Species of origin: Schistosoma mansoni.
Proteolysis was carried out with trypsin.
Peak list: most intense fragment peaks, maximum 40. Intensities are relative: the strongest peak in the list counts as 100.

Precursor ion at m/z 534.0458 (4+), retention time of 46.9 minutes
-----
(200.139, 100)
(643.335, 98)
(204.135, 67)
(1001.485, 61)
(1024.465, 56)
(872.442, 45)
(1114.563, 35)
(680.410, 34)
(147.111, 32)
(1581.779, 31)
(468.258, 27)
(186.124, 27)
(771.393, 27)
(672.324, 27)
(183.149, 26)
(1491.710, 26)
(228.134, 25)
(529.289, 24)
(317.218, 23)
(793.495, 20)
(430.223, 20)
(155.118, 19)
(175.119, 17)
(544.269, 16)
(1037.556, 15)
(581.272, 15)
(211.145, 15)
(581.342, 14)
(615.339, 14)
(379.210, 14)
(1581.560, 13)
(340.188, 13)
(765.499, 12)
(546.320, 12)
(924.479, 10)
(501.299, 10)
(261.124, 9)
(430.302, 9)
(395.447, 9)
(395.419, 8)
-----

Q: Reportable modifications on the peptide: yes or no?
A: Yes, specifically carbamidomethylation on C3.

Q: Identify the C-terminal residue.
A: That is lysine (K).

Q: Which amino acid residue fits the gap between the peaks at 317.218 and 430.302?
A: The peaks are 113.084 apart, matching leucine or isoleucine (L/I) with residue mass 113.084.

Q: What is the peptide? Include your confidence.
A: RLC[+57.0215]VNHEDVRPDIVLLGK - high, 99%

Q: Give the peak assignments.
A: 147.111 [y1 +K], 204.135 [y2 +G], 317.218 [y3 +L], 430.302 [y4 +L], 430.223 [b3 +RLC[+57.0215]], 529.289 [b4 +V], 643.335 [b5 +N], 1024.465 [b8 +HED], 1491.710 [b12], 186.124 [y2-H2O], 501.299 [a4], 615.339 [a5], 468.258 [internal-DVRP]

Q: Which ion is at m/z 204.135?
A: The ion y2 accounts for m/z 204.135: the last 2 residues (GK), charge 1+.

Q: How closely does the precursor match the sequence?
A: Expected m/z 534.0454; deviation +0.8 ppm.